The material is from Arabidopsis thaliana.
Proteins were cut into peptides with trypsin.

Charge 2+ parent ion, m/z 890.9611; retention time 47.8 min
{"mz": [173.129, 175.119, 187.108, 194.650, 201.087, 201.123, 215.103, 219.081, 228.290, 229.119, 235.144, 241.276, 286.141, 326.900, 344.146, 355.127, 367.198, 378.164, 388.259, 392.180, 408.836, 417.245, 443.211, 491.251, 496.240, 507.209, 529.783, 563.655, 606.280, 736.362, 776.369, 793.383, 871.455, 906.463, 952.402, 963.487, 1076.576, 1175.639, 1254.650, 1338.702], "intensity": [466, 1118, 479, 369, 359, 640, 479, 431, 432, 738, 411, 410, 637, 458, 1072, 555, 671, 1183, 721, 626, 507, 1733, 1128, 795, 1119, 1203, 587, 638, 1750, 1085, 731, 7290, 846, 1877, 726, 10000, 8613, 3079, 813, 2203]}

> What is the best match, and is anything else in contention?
{"VDLDYVLGIGGFDLER": "99%"}

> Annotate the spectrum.
y1	175.119
y3	417.245
y6	736.362
y7	793.383
y8	906.463
y9	963.487
y10	1076.576
y11	1175.639
y12	1338.702
b2	215.103
b4	443.211
b5	606.280
y10-H2O++	529.783
a2	187.108
internal-DL-CO	201.123
internal-DL	229.119
internal-DLD	344.146
internal-DYV	378.164
internal-LDY	392.180
internal-LDYV	491.251
internal-DLDY	507.209